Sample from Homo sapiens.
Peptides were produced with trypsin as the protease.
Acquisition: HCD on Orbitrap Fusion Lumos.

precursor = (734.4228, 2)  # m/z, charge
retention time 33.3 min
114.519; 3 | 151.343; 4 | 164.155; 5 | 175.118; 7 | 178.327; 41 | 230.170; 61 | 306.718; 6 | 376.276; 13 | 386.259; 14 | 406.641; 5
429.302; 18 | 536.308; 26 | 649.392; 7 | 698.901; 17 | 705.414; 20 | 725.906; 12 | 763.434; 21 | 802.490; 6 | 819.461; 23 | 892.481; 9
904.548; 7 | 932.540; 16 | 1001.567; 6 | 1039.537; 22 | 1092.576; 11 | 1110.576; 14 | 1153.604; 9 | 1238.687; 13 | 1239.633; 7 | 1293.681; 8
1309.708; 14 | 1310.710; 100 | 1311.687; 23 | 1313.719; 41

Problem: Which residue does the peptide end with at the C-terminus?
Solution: Lysine, K.

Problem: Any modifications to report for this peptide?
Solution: Yes - a TMT 6/10/11-plex tag on K2, carbamidomethylation on C7 and a TMT 6/10/11-plex tag on K8.

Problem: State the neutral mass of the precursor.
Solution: Neutral mass: 1466.831 Da; formula: (m/z − 1.00728) × 2.

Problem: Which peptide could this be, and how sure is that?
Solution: AK[TMT6plex]FENLC[Carbamidomethyl]K[TMT6plex]
P(correct): 99%

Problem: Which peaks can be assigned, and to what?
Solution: {"whole tag": 230.170, "y1": 376.276, "b2": 429.302, "y2": 536.308, "y3": 649.392, "y7++": 698.901, "b4": 705.414, "precursor-NH3++": 725.906, "y4": 763.434, "b5": 819.461, "y5": 892.481, "a6": 904.548, "b6": 932.540, "y6": 1039.537, "b7": 1092.576}